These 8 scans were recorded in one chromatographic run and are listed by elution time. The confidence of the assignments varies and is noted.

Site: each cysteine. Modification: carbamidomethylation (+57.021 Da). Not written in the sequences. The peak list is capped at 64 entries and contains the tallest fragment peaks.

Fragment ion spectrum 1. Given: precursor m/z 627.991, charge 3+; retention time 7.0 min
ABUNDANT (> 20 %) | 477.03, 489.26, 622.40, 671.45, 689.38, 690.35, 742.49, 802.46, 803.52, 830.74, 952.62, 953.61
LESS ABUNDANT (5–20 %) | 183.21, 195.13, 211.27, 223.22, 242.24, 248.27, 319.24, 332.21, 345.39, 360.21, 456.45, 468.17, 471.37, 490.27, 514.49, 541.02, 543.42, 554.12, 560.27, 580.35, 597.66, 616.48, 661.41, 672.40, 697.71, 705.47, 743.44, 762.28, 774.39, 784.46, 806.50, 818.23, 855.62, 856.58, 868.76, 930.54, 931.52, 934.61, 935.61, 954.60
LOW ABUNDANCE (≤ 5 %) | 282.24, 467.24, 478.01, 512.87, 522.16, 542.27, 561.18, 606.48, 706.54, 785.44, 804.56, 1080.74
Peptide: (+27.99)-GHHEAEIKPLAQSHATK
Confidence: 45%
Alternative assignments: (+27.99)-GHHEAELKPLAQSHATK (confidence 45%)
The sequence fits with Ile and with Leu.
Fragment assignments, taking the likeliest candidate:
248.27: y2
319.24: y3
456.45: y4
543.42: y5
671.45: y6
742.49: y7
855.62: y8
952.62: y9
477.03: y9²⁺
1080.74: y10
541.02: y10²⁺
697.71: y13²⁺
762.28: y14²⁺
830.74: y15²⁺
223.22: b2
360.21: b3
489.26: b4
560.27: b5
689.38: b6
345.39: b6²⁺
802.46: b7
930.54: b8
514.49: b9²⁺
606.48: b11²⁺
818.23: b15²⁺
868.76: b16²⁺
934.61: y9-H2O
471.37: b4-H2O
784.46: b7-H2O
195.13: a2
332.21: a3
622.40: precursor-H2O³⁺
490.27: b4 M+1
561.18: b5 M+1
672.40: y6 M+1
690.35: b6 M+1
743.44: y7 M+1
785.44: b7-H2O M+1
803.52: b7 M+1
856.58: y8 M+1
931.52: b8 M+1
953.61: y9 M+1

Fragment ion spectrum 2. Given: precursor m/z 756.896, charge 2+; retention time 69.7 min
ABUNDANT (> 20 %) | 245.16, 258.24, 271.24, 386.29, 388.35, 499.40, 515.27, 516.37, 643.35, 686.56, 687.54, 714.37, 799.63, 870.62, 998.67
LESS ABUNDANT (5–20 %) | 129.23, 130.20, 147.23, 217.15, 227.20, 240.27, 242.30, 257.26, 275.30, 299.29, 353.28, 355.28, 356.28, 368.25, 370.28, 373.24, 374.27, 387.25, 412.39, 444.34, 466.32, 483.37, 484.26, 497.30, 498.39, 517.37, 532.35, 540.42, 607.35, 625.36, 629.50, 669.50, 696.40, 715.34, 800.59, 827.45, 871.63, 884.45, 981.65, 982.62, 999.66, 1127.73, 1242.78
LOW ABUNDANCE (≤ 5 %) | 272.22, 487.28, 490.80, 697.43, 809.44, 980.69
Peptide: (+27.99)-IEDEQALGIQLQK
Confidence: 85%
Alternative assignments: anything else (confidence 15%)
Fragment assignments:
147.23: y1
275.30: y2
388.35: y3
629.50: y5
686.56: y6
799.63: y7
870.62: y8
998.67: y9
1127.73: y10
1242.78: y11
271.24: b2
386.29: b3
515.27: b4
643.35: b5
714.37: b6
827.45: b7
884.45: b8
129.23: y1-H2O
130.20: y1-NH3
257.26: y2-H2O
258.24: y2-NH3
370.28: y3-H2O
499.40: y4-NH3
669.50: y6-NH3
981.65: y9-NH3
368.25: b3-H2O
497.30: b4-H2O
625.36: b5-H2O
696.40: b6-H2O
809.44: b7-H2O
487.28: a4
387.25: b3 M+1
687.54: y6 M+1
715.34: b6 M+1
800.59: y7 M+1
871.63: y8 M+1
982.62: y9-NH3 M+1
999.66: y9 M+1

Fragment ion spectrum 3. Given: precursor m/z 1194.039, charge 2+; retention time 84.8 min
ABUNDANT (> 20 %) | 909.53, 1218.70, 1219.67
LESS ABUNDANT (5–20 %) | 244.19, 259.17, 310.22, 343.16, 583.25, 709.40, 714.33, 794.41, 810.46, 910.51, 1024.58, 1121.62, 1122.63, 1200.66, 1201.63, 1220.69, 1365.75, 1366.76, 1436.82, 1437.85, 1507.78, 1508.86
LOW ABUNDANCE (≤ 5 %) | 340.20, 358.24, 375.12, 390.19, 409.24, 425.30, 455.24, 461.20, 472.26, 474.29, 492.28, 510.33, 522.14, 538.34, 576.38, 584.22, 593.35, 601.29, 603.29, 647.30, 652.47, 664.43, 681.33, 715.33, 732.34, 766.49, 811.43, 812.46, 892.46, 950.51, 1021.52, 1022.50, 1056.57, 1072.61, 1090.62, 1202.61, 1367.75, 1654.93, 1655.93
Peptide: EEVDQMFAAFPPDVTGNLDYK with an M+1 precursor
Confidence: 80%
Alternative assignments: anything else (confidence 20%)
Fragment assignments:
310.22: y2
425.30: y3
538.34: y4
652.47: y5
709.40: y6
810.46: y7
909.53: y8
1024.58: y9
1121.62: y10
1218.70: y11
1365.75: y12
1436.82: y13
1507.78: y14
1654.93: y15
259.17: b2
358.24: b3
601.29: b5
732.34: b6
950.51: b8
1021.52: b9
892.46: y8-NH3
1200.66: y11-H2O
1201.63: y11-NH3
340.20: b3-H2O
455.24: b4-H2O
583.25: b5-H2O
714.33: b6-H2O
811.43: y7 M+1
910.51: y8 M+1
1022.50: b9 M+1
1122.63: y10 M+1
1202.61: y11-NH3 M+1
1219.67: y11 M+1
1366.76: y12 M+1
1437.85: y13 M+1
1508.86: y14 M+1
1655.93: y15 M+1

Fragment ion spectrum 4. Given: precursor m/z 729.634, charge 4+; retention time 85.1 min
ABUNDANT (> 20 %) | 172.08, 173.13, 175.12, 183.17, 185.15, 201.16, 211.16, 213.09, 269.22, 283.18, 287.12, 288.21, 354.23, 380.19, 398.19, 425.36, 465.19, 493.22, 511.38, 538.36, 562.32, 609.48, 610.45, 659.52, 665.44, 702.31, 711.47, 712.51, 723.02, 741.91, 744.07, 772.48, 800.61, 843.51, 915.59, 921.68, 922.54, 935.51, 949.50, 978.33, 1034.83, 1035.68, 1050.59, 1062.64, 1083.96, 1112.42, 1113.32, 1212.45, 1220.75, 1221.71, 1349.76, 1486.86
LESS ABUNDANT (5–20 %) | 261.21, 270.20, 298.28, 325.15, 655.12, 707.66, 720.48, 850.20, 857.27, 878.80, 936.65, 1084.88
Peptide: no peptide assigned

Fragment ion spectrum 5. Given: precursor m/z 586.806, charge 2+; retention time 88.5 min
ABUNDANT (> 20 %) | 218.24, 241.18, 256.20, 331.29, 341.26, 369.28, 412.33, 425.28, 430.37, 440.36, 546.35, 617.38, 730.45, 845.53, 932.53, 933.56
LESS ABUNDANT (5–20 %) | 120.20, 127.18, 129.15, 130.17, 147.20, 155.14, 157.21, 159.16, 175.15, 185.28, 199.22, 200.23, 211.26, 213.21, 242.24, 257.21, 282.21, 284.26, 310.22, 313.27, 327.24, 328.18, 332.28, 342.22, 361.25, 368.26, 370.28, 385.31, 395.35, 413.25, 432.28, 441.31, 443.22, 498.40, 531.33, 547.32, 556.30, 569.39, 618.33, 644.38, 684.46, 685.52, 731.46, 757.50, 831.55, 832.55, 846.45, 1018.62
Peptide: (+27.99)-LVSDIANAWR
Confidence: 80%
Alternative assignments: anything else (confidence 20%)
Fragment assignments:
175.15: y1
361.25: y2
432.28: y3
546.35: y4
617.38: y5
730.45: y6
845.53: y7
932.53: y8
241.18: b2
443.22: b4
556.30: b5
157.21: y1-H2O
310.22: b3-H2O
425.28: b4-H2O
213.21: a2
159.16: immonium W
547.32: y4 M+1
618.33: y5 M+1
731.46: y6 M+1
846.45: y7 M+1
933.56: y8 M+1

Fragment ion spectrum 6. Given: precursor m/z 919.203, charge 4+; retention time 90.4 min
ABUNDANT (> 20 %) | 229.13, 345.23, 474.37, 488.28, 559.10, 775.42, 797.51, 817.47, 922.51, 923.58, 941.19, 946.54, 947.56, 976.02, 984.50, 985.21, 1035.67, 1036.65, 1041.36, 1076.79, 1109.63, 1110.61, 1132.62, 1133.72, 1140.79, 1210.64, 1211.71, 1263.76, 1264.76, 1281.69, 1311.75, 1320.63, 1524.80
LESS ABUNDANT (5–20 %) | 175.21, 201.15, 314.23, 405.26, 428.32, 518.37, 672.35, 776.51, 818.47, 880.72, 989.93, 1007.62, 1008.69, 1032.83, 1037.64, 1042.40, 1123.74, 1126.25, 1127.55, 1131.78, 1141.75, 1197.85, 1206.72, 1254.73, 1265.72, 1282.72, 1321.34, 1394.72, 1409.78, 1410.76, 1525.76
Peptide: unassigned

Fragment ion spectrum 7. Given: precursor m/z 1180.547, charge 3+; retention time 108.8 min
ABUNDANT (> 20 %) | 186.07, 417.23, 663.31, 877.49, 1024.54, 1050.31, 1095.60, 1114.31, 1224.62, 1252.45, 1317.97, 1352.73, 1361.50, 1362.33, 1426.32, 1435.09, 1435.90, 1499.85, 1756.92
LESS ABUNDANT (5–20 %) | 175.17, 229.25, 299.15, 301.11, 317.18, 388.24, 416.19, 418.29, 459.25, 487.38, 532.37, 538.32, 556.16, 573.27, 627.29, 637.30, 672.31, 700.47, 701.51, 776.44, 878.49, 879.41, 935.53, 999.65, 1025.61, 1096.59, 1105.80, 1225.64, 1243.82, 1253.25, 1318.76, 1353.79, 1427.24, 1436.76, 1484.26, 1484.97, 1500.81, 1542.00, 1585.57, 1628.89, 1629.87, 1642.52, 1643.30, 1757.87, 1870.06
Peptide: AGGAN(+0.98)SNVFSMFEQTQIQEFKEAFTIMDQNR
Confidence: 70%
Alternative assignments: AGGANSN(+0.98)VFSMFEQTQIQEFKEAFTIMDQNR (confidence 25%)
The peaks do not settle the modification site.
Fragment assignments, taking the likeliest candidate:
175.17: y1
417.23: y3
532.37: y4
663.31: y5
776.44: y6
877.49: y7
1024.54: y8
1095.60: y9
1224.62: y10
1352.73: y11
1499.85: y12
1628.89: y13
1756.92: y14
1870.06: y15
935.53: y15²⁺
999.65: y16²⁺
1050.31: y17²⁺
700.47: y17³⁺
1114.31: y18²⁺
1252.45: y20²⁺
1317.97: y21²⁺
1361.50: y22²⁺
1435.09: y23²⁺
1484.26: y24²⁺
1642.52: y27²⁺
186.07: b3
459.25: b6
573.27: b7
672.31: b8
556.16: b7-NH3
418.29: y3 M+1
878.49: y7 M+1
1025.61: y8 M+1
1096.59: y9 M+1
1225.64: y10 M+1
1353.79: y11 M+1
1500.81: y12 M+1
1629.87: y13 M+1
1757.87: y14 M+1

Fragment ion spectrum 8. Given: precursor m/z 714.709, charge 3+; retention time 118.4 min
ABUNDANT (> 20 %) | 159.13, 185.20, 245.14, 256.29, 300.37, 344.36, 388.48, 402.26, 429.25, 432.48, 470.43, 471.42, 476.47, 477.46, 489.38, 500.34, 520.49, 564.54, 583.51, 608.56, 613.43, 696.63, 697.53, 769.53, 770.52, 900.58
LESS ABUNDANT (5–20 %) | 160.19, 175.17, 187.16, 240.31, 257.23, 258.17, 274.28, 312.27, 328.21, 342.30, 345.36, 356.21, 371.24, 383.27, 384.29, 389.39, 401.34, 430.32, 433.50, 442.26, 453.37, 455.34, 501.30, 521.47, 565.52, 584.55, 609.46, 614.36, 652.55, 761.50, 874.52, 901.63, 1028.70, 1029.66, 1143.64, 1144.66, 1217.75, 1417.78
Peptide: (+27.99)-TLWAILDGTDQMWLPVVR
Confidence: 85%
Alternative assignments: anything else (confidence 15%)
Fragment assignments:
175.17: y1
274.28: y2
470.43: y4
583.51: y5
769.53: y6
900.58: y7
1028.70: y8
1143.64: y9
429.25: b3
613.43: b5
256.29: y2-H2O
453.37: y4-NH3
401.34: a3
500.34: b4 or b9²⁺
159.13: immonium W
430.32: b3 M+1
471.42: y4 M+1
584.55: y5 M+1
770.52: y6 M+1
901.63: y7 M+1
1144.66: y9 M+1

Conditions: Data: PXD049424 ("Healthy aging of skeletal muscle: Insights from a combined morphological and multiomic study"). Species: Homo sapiens. Sample details: material: skeletal muscle biopsy; clinical group: healthy (no neuromuscular disorder); extract: whole tissue protein lysate, tryptic digest. Digestion of the proteins employed trypsin. The spectra come from Orbitrap Fusion Lumos, and fragmentation was by HCD. MS2 resolution: low (0.5 m/z tolerance).